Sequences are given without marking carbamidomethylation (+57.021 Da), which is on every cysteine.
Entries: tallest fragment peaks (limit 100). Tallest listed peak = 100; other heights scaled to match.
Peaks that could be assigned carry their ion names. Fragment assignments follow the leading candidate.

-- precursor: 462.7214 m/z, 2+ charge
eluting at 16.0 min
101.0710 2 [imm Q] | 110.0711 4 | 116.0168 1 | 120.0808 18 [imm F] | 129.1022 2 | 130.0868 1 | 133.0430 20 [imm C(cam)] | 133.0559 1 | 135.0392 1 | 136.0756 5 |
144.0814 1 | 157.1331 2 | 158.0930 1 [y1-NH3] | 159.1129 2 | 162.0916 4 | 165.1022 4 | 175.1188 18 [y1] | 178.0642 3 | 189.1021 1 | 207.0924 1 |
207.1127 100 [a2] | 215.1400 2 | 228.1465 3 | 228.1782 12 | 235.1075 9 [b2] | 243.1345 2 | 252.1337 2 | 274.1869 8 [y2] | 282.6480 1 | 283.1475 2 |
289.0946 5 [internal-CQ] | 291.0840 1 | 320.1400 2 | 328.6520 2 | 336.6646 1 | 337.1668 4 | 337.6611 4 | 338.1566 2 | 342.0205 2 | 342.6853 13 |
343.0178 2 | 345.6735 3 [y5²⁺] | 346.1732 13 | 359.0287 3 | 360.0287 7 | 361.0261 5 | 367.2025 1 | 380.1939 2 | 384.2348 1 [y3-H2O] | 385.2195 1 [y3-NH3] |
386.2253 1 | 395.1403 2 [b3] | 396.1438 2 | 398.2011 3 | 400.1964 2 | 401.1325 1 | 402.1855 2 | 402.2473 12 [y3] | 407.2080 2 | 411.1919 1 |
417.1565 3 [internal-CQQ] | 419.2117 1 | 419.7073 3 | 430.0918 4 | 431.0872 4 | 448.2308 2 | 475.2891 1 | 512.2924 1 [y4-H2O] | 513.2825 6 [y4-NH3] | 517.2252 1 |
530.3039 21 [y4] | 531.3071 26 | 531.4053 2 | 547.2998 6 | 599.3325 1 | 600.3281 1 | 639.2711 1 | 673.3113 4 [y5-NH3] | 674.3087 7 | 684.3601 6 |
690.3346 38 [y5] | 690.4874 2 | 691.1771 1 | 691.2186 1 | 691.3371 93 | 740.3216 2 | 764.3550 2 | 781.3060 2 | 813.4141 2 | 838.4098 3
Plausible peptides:
- SFCQQVR, probability 0.99
Modifications: only the fixed ones
Elemental formula: C38H61N13O12S
Theoretical neutral mass: 923.4283 Da
Matched intensity: 47%
Bond coverage: 5 of 6
Protein: Glucose-6-phosphate isomerase (GPI, A0A9L0SXU9)
Protein positions: 219-225
Observed mass: 923.428 Da
Order taken from the database: S1-F2

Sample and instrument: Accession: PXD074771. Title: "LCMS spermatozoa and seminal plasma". The sample comes from Equus caballus. Recorded for this sample: material: spermatozoa (semen pellet). Cleavage enzyme: trypsin. Setup: Q Exactive HF, HCD.